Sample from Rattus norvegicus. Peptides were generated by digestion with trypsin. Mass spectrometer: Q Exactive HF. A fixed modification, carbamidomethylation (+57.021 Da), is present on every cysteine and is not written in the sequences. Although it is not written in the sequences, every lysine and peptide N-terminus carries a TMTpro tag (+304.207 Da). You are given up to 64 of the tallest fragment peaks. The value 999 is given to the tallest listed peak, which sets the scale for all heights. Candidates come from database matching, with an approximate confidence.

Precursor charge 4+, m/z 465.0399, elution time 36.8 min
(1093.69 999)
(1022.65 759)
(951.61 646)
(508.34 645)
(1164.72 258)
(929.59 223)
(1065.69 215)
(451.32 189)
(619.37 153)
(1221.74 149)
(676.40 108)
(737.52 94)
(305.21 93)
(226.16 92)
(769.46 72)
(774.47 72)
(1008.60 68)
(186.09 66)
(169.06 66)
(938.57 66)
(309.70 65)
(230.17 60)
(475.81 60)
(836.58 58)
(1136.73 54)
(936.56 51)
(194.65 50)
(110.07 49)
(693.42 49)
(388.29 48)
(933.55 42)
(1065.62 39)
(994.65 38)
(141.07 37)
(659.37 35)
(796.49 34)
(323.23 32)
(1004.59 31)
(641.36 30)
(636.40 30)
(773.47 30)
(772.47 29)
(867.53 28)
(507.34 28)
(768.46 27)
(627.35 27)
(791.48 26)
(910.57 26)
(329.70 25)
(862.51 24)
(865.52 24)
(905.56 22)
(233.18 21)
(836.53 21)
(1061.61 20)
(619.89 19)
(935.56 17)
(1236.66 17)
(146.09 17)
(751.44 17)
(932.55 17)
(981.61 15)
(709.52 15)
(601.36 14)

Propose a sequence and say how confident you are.
KVDAAAGQGK
Chance of being right: 0.99
Could also be: -

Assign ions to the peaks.
| m/z | ion |
|---|---|
| 186.09 | internal GQ |
| 226.16 | y1++ |
| 305.21 | cleaved tag |
| 451.32 | y1+ |
| 508.34 | y2+ |
| 619.37 | y3-NH3+ |
| 636.40 | y3+ |
| 676.40 | y4-NH3+ |
| 693.42 | y4+ |
| 709.52 | a1+ |
| 737.52 | b1+ |
| 836.58 | b2+ |
| 951.61 | b3+ |
| 994.65 | a4+ |
| 1022.65 | b4+ |
| 1065.69 | a5+ |
| 1093.69 | b5+ |
| 1136.73 | a6+ |
| 1164.72 | b6+ |
| 1221.74 | b7+ |

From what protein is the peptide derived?
Ribosome-binding protein 1 (Rrbp1, F1M853), residues 641 to 650.

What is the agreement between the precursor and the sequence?
A theoretical m/z of 465.0398 puts the error at +0.2 ppm.

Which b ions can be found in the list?
b1, b2, b3, b4, b5, b6 and b7.